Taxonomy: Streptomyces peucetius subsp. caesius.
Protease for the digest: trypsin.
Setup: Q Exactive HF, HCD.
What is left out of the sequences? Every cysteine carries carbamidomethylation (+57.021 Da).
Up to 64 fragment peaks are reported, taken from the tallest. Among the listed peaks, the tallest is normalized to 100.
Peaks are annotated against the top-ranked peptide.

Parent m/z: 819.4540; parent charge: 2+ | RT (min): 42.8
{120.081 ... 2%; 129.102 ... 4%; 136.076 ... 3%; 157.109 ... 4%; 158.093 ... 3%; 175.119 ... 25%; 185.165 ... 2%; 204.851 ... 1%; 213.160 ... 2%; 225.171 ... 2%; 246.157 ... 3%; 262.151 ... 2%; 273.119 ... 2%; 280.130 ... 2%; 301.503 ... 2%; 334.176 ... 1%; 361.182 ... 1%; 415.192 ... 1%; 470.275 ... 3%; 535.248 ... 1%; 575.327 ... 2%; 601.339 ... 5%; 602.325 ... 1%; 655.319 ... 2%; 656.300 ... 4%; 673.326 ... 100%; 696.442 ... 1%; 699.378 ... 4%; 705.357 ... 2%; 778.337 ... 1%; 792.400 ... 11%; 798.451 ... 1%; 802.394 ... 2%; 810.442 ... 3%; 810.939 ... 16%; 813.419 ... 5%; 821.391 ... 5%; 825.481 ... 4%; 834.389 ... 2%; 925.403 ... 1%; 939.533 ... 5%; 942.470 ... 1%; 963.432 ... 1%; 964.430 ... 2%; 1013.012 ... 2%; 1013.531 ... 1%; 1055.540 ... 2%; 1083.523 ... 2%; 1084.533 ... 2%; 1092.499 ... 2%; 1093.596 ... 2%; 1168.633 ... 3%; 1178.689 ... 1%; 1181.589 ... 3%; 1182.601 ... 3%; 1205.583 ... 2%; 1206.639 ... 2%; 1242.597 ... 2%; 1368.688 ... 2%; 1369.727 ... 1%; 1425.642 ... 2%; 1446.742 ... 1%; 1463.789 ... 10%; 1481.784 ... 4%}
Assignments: 175.119 = y1 +R | 361.182 = y3 +AD | 602.325 = y6 +GIA | 699.378 = y7 +P | 813.419 = y8 +N | 942.470 = y9 +E | 1055.540 = y10 +L | 1168.633 = y11 +L | 1368.688 = y13 +AE | 1481.784 = y14 +I | 470.275 = b4 | 696.442 = b6 +LL | 825.481 = b7 +E | 939.533 = b8 +N | 1093.596 = b10 +PG | 1463.789 = b14 | 157.109 = y1-18 | 158.093 = y1-17 | 273.119 = y2-17 | 415.192 = y4-17 | 1446.742 = b14-17 | 810.442 = precursor-18(2+) | 810.939 = precursor-17(2+)
Best hit: RIAELLENPGIAADR [confident, 99%]
Calculated monoisotopic mass: 1636.8897 Da; Intensity explained: 35%; Backbone bonds with an ion: 11 of 14; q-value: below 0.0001; Neutral mass: 1636.893 Da